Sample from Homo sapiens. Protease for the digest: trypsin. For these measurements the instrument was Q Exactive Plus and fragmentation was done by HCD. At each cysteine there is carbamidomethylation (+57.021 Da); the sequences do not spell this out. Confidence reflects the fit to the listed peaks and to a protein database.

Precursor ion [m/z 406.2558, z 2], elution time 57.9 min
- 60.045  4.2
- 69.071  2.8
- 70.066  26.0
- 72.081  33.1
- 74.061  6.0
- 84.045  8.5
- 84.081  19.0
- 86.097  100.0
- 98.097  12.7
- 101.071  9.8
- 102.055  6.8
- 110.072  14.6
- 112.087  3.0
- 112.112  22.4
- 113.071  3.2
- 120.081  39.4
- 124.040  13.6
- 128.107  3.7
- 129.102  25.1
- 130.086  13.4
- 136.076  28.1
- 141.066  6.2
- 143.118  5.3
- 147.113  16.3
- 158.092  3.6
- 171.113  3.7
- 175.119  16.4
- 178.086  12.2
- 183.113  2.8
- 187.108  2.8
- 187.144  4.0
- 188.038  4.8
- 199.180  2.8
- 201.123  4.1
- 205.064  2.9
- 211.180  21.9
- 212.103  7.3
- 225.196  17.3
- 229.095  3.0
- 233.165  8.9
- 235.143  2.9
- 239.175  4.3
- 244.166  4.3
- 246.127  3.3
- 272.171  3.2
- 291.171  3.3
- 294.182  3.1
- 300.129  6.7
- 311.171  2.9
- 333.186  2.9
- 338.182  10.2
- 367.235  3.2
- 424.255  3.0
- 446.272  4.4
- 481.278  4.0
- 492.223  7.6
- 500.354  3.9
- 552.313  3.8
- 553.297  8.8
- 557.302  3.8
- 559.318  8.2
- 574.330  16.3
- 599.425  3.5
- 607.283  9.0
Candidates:
1. [+26.0157]-LINNAIK | long shot
2. [+26.0157]-LLNNAIK | long shot
The I/L forms fit the peaks equally well.
Precursor neutral mass: 810.497 Da
What each peak is (first sequence): 86.097 (imm. L/I); 129.102 (y1-18); 112.112 (a1); 84.081 (imm. K-17); 225.196 (a2); 147.113 (y1); 130.086 (y1-17); 559.318 (y5); 300.129 (int. NNA); 481.278 (b4); 552.313 (b5); 367.235 (b3)